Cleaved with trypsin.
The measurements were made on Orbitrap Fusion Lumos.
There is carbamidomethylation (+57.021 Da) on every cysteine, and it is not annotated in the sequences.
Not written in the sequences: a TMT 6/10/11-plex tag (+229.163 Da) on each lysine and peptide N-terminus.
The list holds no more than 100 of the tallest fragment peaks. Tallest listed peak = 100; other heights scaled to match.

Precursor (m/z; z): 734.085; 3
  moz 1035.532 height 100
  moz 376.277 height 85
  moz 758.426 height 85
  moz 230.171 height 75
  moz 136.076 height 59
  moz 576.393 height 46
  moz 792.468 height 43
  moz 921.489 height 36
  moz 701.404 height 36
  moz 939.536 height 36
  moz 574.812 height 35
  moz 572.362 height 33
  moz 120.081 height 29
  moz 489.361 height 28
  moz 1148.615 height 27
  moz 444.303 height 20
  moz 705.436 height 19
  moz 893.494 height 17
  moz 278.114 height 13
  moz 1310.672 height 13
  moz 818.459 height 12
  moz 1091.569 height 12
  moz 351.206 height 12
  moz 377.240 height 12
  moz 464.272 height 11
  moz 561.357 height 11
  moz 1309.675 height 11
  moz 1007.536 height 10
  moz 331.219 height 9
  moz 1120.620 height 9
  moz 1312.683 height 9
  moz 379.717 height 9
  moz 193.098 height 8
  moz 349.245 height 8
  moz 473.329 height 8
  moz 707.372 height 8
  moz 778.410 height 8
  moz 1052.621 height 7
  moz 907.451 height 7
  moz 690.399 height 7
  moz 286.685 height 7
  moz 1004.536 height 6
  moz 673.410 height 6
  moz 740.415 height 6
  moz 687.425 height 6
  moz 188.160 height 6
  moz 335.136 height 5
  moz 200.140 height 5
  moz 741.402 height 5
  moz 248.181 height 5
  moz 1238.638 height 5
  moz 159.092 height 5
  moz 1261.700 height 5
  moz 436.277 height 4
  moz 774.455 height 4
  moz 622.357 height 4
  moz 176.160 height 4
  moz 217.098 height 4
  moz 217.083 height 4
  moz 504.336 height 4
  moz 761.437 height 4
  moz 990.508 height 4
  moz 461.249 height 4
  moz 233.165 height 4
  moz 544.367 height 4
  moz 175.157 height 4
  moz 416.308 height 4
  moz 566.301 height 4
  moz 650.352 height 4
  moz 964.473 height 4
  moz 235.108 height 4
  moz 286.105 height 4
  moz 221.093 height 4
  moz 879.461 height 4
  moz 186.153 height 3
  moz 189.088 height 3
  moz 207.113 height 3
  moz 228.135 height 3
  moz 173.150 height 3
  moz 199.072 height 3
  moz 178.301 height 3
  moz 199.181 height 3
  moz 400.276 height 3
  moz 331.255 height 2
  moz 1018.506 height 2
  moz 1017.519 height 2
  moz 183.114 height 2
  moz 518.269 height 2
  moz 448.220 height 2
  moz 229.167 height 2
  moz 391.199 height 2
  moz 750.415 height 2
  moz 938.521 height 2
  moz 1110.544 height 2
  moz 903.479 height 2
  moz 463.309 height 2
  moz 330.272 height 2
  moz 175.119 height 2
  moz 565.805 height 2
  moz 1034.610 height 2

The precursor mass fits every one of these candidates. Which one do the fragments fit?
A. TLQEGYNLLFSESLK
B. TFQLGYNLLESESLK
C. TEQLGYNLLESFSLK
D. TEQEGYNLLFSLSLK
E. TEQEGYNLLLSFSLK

Result: A, TLQEGYNLLFSESLK. Matched ions (b and y): 17 for A, 10 for B, 13 for C, 4 for D and 4 for E.

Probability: 99%
Fragment assignments:
* 1035.532 = b_7
* 376.277 = y_1
* 758.426 = b_5
* 230.171 = intact tag
* 136.076 = Imm-Y
* 576.393 = y_3
* 792.468 = y_5
* 921.489 = b_6
* 701.404 = b_4
* 939.536 = y_6
* 572.362 = b_3
* 120.081 = Imm-F
* 489.361 = y_2
* 1148.615 = b_8
* 444.303 = b_2
* 705.436 = y_4
* 893.494 = a_6
* 278.114 = int YN
* 1007.536 = a_7
* 331.219 = b_1
* 1120.620 = a_8
* 193.098 = int GY-CO
* 1052.621 = y_7
* 673.410 = a_4
* 740.415 = b_5-H2O
* 687.425 = y_4-H2O
* 335.136 = int GYN
* 200.140 = int NL-CO
* 741.402 = b_5-NH3
* 1261.700 = b_9
* 774.455 = y_5-H2O
* 217.098 = int FS-H2O
* 217.083 = int SE
* 544.367 = a_3
* 416.308 = a_2
* 235.108 = int FS
* 221.093 = int GY
* 189.088 = int SE-CO
* 207.113 = int FS-CO
* 228.135 = int NL
* 199.072 = int SE-H2O
* 1018.506 = b_7-NH3
* 1017.519 = b_7-H2O
* 448.220 = int GYNL
* 391.199 = int YNL
* 750.415 = y_11++
* 903.479 = b_6-H2O
* 1034.610 = y_7-H2O